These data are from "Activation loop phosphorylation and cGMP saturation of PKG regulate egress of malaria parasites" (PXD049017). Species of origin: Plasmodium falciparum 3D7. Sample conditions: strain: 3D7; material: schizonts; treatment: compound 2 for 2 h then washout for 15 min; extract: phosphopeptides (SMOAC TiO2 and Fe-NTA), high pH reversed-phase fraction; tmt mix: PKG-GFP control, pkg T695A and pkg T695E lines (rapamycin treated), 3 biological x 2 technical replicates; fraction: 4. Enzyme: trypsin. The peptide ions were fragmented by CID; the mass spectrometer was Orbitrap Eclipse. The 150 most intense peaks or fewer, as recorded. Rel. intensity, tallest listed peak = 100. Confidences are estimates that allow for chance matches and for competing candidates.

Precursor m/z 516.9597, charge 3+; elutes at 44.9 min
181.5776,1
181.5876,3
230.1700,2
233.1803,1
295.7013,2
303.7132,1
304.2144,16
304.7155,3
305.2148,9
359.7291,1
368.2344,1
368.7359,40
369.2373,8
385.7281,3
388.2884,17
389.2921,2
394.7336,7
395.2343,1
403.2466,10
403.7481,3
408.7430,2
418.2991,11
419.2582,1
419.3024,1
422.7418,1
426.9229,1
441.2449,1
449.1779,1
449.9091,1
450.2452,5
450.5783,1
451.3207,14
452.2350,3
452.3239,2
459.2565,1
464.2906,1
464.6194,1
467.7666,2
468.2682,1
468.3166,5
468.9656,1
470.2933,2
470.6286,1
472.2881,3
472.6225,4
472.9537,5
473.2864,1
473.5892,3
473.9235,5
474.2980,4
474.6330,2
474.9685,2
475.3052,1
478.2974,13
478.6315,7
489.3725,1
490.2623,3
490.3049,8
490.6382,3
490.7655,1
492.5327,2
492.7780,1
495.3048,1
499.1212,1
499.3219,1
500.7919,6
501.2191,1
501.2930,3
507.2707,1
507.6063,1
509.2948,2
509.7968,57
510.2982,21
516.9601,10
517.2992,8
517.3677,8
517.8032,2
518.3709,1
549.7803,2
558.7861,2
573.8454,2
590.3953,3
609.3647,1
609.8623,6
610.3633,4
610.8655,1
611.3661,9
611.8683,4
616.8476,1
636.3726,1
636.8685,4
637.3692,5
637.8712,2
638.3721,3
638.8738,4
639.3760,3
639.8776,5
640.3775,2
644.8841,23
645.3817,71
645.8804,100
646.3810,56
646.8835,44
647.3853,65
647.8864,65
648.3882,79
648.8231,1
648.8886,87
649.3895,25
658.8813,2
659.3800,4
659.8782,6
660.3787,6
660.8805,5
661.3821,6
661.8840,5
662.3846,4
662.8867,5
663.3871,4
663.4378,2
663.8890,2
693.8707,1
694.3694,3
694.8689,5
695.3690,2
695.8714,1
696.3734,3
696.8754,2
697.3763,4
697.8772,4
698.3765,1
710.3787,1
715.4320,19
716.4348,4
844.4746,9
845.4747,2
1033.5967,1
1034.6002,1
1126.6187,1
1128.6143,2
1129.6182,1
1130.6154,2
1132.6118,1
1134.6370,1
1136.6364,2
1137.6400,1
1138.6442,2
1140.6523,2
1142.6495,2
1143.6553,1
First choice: [+304.2071]-LVES[+79.9663]ERK[+304.2071] (confidence 0.99)
Chemical formula: C52[13C]14H116N13[15N]4O22P; Matched intensity: 16%; Backbone bonds with an ion: 5 of 6; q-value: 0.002; Protein: T-complex protein 1 subunit zeta (PF3D7_0608700, C6KST5); Order not fixed by the main ion series: V2-E3
What each peak is: y(2)-NH3++ (295.7013); y(2)++ (304.2144); y(2)++ M+1 (304.7155); tag ion (305.2148); y(3)-H2O++ (359.7291); y(3)++ (368.7359); y(3)++ M+1 (369.2373); y(4)-H3PO4++ (403.2466); y(4)-H3PO4++ M+1 (403.7481); b(1) (418.2991); b(1) M+1 (419.3024); y(1) (451.3207); y(4)++ (452.2350); y(1) M+1 (452.3239); y(5)-H3PO4++ (467.7666); y(5)-H3PO4++ M+1 (468.2682); a(2) (489.3725); b(6)-H3PO4++ (500.7919); b(6)-H3PO4++ M+1 (501.2930); precursor+++ (516.9601); precursor+++ M+1 (517.2992); b(6)++ (549.7803); y(2)-NH3 (590.3953); b(4)-H3PO4 (715.4320); b(4)-H3PO4 M+1 (716.4348); b(5)-H3PO4 (844.4746); b(5)-H3PO4 M+1 (845.4747); y(6)-H3PO4 (1033.5967); y(6)-H3PO4 M+1 (1034.6002)